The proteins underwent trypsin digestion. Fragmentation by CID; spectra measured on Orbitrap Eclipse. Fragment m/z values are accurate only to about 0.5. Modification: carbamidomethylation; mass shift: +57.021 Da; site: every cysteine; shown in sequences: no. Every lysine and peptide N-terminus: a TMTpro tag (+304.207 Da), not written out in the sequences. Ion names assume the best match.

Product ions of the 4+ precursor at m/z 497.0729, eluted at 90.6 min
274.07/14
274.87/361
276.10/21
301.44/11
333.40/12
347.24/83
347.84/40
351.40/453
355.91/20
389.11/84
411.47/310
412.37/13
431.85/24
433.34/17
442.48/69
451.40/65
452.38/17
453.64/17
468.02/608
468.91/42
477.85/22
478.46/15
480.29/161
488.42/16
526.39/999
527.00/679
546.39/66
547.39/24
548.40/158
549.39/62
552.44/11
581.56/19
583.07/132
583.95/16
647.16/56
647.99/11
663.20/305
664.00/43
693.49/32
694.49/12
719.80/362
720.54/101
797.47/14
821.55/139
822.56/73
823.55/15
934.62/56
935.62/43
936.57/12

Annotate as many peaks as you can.
451.40: y1+ | 442.48: y2++ | 477.85: y3++ | 526.39: y4++ | 351.40: y4+++ | 583.07: y5++ | 389.11: y5+++ | 647.16: y6++ | 431.85: y6+++ | 720.54: y7++ | 546.39: b2+ | 693.49: b3+ | 347.24: b3++ | 821.55: b4+ | 411.47: b4++ | 934.62: b5+ | 468.02: b5++ | 452.38: y1+ isotope | 547.39: b2+ isotope | 694.49: b3+ isotope | 822.56: b4+ isotope

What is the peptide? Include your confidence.
QLFQLPAKK [almost certain, 99%]